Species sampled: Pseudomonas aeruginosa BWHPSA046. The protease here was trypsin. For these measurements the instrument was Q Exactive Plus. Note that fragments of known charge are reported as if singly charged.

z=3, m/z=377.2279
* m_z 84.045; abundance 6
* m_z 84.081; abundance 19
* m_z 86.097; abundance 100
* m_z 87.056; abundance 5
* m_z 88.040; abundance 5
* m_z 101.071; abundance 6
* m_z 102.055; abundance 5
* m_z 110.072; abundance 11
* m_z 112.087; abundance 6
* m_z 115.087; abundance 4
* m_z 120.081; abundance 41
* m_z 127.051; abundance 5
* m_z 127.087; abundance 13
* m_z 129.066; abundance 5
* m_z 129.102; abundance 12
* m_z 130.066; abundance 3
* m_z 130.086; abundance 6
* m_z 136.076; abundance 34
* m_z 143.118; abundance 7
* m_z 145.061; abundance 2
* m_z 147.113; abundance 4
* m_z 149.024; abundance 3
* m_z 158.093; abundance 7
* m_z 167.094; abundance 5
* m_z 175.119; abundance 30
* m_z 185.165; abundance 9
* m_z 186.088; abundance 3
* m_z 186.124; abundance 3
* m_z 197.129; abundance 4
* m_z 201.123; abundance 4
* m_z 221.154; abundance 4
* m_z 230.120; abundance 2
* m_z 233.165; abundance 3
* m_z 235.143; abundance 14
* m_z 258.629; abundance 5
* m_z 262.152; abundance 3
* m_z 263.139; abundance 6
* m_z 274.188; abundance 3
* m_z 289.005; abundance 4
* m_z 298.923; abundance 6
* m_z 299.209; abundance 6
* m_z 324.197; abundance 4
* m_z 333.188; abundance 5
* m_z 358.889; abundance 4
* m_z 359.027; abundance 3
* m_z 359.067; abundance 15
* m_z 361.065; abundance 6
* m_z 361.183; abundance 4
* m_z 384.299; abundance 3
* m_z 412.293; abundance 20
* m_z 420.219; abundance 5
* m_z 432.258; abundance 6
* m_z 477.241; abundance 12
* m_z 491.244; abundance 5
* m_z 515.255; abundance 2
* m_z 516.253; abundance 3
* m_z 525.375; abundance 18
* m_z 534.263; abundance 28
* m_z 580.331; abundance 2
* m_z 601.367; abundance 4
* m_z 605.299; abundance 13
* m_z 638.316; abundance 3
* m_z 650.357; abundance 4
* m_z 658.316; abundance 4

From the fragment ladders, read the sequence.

With m/z 377.2279 and charge 3+, the precursor has a neutral mass of 1128.662 Da.

y ions, from the C-terminus, starting at water plus a proton (19.018):
y1 175.119: +156.101 = R
y3 333.188: +158.069 = tentatively A + S, or G + T, order unknown
y4 420.219: +87.031 = S
y5 477.241: +57.022 = G
y6 534.263: +57.022 = G
y7 605.299: +71.036 = A
Difference between MH+ and the last y ion: 524.37 = unidentified residues

Starting from a proton (1.007), the b series reads from the N-terminus:
b2 186.124: +185.117 = tentatively G + K, order unknown
b3 299.209: +113.085 = L/I
b4 412.293: +113.084 = L/I
b5 525.375: +113.082 = L/I

What the steps support is {185.117}LLLAGGS{158.069}R; they leave the rest open. L is written for L/I.

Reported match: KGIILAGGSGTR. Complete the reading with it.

- KG: calculated 185.116, observed 185.117
- GT: calculated 158.069, observed 158.069
Its calculated mass is 1128.662 Da, and the precursor gives 1128.662.

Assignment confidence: 99%
Ion assignments:
mz,ion
86.097,imm L/I
175.119,y1+
534.263,y6+
412.293,b4+
84.081,imm K-NH3
525.375,b5+
605.299,y7+
477.241,y5+
158.093,y1-NH3+
299.209,b3+
112.087,imm R-NH3
101.071,int(AG-CO)
333.188,y3+
420.219,y4+
127.051,int(GS-H2O)
258.629,y6-H2O++
129.066,int(AG)
384.299,a4+
186.088,int(AGG)
186.124,b2+
516.253,y6-H2O+
145.061,int(GS)
230.120,y5-H2O++